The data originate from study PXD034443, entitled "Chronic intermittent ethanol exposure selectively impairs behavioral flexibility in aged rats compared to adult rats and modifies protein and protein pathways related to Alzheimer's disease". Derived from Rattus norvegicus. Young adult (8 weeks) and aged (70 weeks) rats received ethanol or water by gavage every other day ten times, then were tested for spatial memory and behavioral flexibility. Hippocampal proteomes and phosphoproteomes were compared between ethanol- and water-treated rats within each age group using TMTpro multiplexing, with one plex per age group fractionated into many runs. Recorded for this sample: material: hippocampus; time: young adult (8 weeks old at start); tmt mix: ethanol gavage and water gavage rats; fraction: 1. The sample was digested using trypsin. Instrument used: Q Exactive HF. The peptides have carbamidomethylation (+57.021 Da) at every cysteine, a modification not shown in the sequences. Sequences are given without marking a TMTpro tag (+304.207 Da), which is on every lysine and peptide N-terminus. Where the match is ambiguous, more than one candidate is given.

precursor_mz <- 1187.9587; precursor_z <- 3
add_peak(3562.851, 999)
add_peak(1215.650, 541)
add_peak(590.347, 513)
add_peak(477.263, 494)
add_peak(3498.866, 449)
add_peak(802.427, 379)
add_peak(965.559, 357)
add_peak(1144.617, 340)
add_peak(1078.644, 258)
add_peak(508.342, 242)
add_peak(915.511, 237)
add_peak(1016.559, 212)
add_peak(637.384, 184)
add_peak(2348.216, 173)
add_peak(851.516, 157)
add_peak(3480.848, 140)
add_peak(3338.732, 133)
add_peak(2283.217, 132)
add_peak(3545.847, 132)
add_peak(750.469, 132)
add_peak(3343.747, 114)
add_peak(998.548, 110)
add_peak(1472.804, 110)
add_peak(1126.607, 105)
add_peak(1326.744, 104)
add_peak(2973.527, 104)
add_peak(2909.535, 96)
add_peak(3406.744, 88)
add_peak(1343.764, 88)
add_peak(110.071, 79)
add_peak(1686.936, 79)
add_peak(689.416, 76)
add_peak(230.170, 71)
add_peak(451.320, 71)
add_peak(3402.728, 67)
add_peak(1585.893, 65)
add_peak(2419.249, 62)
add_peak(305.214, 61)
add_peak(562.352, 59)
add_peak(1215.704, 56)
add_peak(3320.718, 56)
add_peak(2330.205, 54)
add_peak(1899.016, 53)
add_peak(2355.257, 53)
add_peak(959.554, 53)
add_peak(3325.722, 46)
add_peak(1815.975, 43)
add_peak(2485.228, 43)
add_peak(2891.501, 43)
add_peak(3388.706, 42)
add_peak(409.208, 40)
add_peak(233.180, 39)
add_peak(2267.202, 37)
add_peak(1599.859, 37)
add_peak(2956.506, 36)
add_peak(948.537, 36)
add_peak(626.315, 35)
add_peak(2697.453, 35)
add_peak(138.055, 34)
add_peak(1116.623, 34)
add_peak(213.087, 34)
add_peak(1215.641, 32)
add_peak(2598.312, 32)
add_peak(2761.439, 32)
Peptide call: GDIPDLTQAPSSLM[Oxidation]ETLEQHLNTLEGK
Confidence: firm, 99%
Matched intensity: 62%
Backbone bonds with an ion: 21 of 26
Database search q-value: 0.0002
Protein match: Clathrin coat assembly protein AP180 (Snap91, Q05140)
Observed mass: 3560.854 Da
Identified fragments: 110.071 [imm. H], 213.087 [int(PD)], 305.214 [whole tag], 451.320 [y1], 477.263 [b2], 508.342 [y2], 562.352 [a3], 590.347 [b3], 626.315 [int(PDLTQA)], 637.384 [y3], 750.469 [y4], 802.427 [b5], 851.516 [y5], 915.511 [b6], 948.537 [y6-NH3], 965.559 [y6], 998.548 [b7-H2O], 1016.559 [b7], 1078.644 [y7], 1116.623 [a8], 1126.607 [b8-H2O], 1144.617 [b8], 1215.650 [b9], 1215.704 [y8], 1326.744 [y9-NH3], 1343.764 [y9], 1472.804 [y10], 1585.893 [y11], 1599.859 [b13], 1686.936 [y12], 1815.975 [y13], 1899.016 [y14-CH4SO], 2283.217 [y18-CH4SO], 2330.205 [y18-NH3]